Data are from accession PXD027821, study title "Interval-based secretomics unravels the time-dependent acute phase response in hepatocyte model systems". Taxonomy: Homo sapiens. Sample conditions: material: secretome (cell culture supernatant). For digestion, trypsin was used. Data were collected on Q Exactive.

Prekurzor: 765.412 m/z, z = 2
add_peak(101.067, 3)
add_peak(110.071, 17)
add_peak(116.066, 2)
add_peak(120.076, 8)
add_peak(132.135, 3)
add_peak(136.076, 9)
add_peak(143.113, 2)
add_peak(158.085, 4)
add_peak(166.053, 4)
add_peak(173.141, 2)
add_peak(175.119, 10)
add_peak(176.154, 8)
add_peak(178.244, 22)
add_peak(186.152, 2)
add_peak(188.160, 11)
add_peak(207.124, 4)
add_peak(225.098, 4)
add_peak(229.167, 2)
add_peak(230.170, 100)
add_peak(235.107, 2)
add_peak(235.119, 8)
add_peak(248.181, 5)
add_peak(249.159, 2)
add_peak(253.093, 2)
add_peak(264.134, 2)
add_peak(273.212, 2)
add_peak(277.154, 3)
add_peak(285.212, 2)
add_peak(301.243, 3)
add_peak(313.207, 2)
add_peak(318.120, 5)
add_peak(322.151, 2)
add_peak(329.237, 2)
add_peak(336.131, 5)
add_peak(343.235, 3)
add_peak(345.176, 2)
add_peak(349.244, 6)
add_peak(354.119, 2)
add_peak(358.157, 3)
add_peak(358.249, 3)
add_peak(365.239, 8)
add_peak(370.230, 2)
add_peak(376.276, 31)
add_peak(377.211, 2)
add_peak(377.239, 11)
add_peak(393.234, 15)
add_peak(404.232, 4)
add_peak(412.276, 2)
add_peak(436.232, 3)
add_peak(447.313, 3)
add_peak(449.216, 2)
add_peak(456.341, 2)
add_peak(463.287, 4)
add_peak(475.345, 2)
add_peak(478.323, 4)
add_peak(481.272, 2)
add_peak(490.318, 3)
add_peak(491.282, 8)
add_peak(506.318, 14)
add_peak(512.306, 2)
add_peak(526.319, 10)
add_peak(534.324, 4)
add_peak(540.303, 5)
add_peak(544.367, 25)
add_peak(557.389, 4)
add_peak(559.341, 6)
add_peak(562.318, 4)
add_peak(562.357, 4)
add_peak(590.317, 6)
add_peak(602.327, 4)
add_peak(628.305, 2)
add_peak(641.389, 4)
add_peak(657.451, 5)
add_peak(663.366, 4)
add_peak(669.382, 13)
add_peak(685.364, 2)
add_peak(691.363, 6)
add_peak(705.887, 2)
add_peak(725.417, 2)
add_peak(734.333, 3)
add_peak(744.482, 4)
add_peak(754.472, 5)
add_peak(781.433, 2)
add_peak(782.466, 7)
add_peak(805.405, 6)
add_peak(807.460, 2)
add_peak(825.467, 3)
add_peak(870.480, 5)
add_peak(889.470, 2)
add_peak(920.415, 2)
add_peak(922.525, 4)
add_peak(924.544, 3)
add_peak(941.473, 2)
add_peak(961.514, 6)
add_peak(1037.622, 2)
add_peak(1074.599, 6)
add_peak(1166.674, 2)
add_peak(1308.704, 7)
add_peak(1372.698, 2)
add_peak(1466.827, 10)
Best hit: (+229.16)-FNAENYWK(+229.16)
P(correct): 0.99
Explained intensity: 33%
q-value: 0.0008
Precursor neutral mass: 1528.809 Da
Stretches of unproven order: none
Explained peaks: imm. Y at 136.076, whole tag at 230.170, a1 at 349.244, y1 at 376.276, b1 at 377.239, a2 at 463.287, b2 at 491.282, a3 at 534.324, b3 at 562.318, y2 at 562.357, a4 at 663.366, b4 at 691.363, y3 at 725.417, b5 at 805.405